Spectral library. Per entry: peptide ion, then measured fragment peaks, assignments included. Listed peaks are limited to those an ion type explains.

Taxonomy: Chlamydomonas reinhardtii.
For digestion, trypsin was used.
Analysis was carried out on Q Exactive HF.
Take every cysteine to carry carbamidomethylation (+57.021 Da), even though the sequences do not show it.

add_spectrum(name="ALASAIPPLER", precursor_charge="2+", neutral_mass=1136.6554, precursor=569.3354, ms2=[(157.134,4,"a2"),(175.120,6,"y1"),(183.149,4,"int(IP-CO)"),(185.129,6,"b2"),(211.146,3,"int(IP)"),(306.181,2,"y5++"),(325.190,3,"b4-H2O"),(343.200,2,"b4"),(396.217,5,"b5-H2O"),(414.235,3,"b5"),(594.323,13,"y5-NH3"),(611.353,100,"y5"),(724.429,19,"y6"),(795.470,6,"y7"),(882.502,25,"y8"),(953.545,27,"y9")])
Reliability: firm

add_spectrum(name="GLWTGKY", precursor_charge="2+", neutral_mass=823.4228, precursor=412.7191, ms2=[(136.076,10,"imm. Y"),(143.118,86,"a2"),(159.092,76,"imm. W"),(171.113,13,"b2"),(182.081,7,"y1"),(186.124,47,"int(GK)"),(260.139,7,"int(WT-CO)"),(287.172,23,"int(TGK)"),(288.135,10,"int(WT)"),(293.149,6,"y2-NH3"),(310.178,40,"y2"),(319.153,47,"y5-NH3++"),(357.191,4,"b3"),(367.198,61,"y3"),(450.235,17,"y4-H2O"),(468.246,100,"y4"),(636.311,30,"y5-H2O"),(654.325,66,"y5")])
Reliability: firm

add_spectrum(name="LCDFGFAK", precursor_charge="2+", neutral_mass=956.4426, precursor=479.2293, ms2=[(120.081,25,"imm. F"),(129.103,15,"y1-H2O"),(130.087,7,"y1-NH3"),(147.113,12,"y1"),(218.151,17,"y2"),(274.121,5,"b2"),(365.215,10,"y3"),(422.240,33,"y4"),(569.308,34,"y5"),(684.336,100,"y6"),(844.370,67,"y7")])
Reliability: firm

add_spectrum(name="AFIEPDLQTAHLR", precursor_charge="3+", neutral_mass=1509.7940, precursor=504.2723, ms2=[(120.081,20,"imm. F"),(175.120,14,"y1"),(191.119,20,"a2"),(219.114,15,"b2"),(525.788,26,"y9++"),(597.347,64,"y5"),(725.411,63,"y6"),(838.493,53,"y7"),(1050.566,100,"y9")])
Reliability: firm